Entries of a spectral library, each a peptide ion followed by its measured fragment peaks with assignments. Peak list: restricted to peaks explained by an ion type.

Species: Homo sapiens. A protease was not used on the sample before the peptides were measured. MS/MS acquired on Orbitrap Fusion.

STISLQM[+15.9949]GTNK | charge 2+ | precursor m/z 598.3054
101.07 1 immonium Q
129.10 6 y1-H2O
147.11 1 y1
161.09 14 a2
171.08 7 b2-H2O
173.13 6 internal IS-CO
189.09 19 b2
201.12 7 internal IS
242.15 2 internal LQ
244.13 1 y2-NH3
261.16 6 y2
276.10 2 internal QM[+15.9949]
284.16 19 b3-H2O
302.17 2 b3
329.18 3 internal SLQ
362.20 2 y3
371.19 9 b4-H2O
389.20 3 b4
401.22 2 y4-H2O
419.23 14 y4
476.22 3 internal SLQM[+15.9949]
502.26 13 y5-CH4SO
566.26 22 y5
630.32 12 y6-CH4SO
676.31 6 y6-H2O
677.29 19 y6-NH3
694.32 25 y6
743.41 19 y7-CH4SO
807.40 24 y7
830.44 73 y8-CH4SO
876.42 11 y8-H2O
894.44 100 y8
943.52 23 y9-CH4SO
1007.52 20 y9
How sure: firm

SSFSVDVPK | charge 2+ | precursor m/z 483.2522
120.08 77 immonium F
129.10 20 y1-H2O
130.09 4 y1-NH3
147.08 28 a2
147.11 10 y1
157.06 3 b2-H2O
159.11 5 internal SV-CO
175.07 16 b2
187.11 14 internal SV
207.11 26 internal SF-CO
215.10 2 internal VD
217.10 4 internal SF-H2O
226.16 17 y2-H2O
235.11 13 internal SF
244.17 100 y2
302.14 29 internal SVD
304.13 7 b3-H2O
322.14 2 b3
343.23 15 y3
391.16 3 b4-H2O
401.20 6 internal SVDV
449.20 18 internal FSVD
458.26 8 y4
557.33 13 y5
644.36 60 y6
773.43 3 y7-H2O
791.43 16 y7
How sure: firm

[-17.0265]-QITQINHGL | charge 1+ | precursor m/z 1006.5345
195.09 10 internal HG
197.13 7 a2
212.10 27 internal TQ-H2O
224.11 22 internal NH-CO
230.11 69 internal TQ
252.11 50 internal NH
325.19 9 internal ITQ-H2O
326.18 100 y3
343.20 39 internal ITQ
423.20 33 y4-NH3
436.22 51 b4-H2O
440.23 59 y4
454.23 90 b4
536.29 10 y5-NH3
553.31 11 y5
567.31 56 b5
790.42 42 a7
818.42 44 b7
858.41 17 b8-NH3
875.45 21 b8
988.52 17 parent-H2O
989.51 93 parent-NH3
How sure: firm